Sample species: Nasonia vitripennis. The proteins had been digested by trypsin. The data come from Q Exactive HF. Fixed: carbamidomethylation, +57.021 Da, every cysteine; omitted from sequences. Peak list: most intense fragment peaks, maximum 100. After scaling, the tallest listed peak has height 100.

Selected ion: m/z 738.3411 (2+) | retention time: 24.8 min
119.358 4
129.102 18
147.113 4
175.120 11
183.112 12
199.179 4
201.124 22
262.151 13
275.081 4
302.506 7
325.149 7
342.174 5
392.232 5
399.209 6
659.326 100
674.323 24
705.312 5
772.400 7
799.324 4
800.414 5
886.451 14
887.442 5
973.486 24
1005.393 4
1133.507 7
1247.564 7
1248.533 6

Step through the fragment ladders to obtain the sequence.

The precursor appears at m/z 738.3411 with charge 2+; its neutral mass is 1474.668 Da.

Start at 19.018 (water plus a proton) and follow the y series from the C-terminus:
y1 175.120: +156.102 = R
y2 262.151: +87.031 = S
y3 399.209: +137.058 = H
y5 659.326: +260.117 = a gap consistent with L/I + M(+15.99), or P + Y
y6 772.400: +113.074 = L/I
y7 886.451: +114.051 = N
y8 973.486: +87.035 = S
y9 1133.507: +160.021 = C(+57.02)
y10 1247.564: +114.057 = N
Whole peptide (MH+) minus the last y ion: 228.11 = a gap consistent with D + L/I, or E + V, or M + P

Sequence with mass gaps: <gap 228.11>NCSNL<gap 260.117>HSR. Mass does not tell L from I, so L stands for either.

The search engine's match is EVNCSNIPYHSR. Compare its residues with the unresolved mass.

228.11 = EV (calculated 228.111)
260.117 = PY (calculated 260.116)
Whole peptide: calculated 1474.662 Da, measured 1474.668.

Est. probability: 99%
Fragment assignments:
- 175.120: y1
- 201.124: a2
- 262.151: y2
- 275.081: internal NC
- 325.149: b3-H2O
- 399.209: y3
- 659.326: y5
- 772.400: y6
- 886.451: y7
- 973.486: y8
- 1133.507: y9
- 1247.564: y10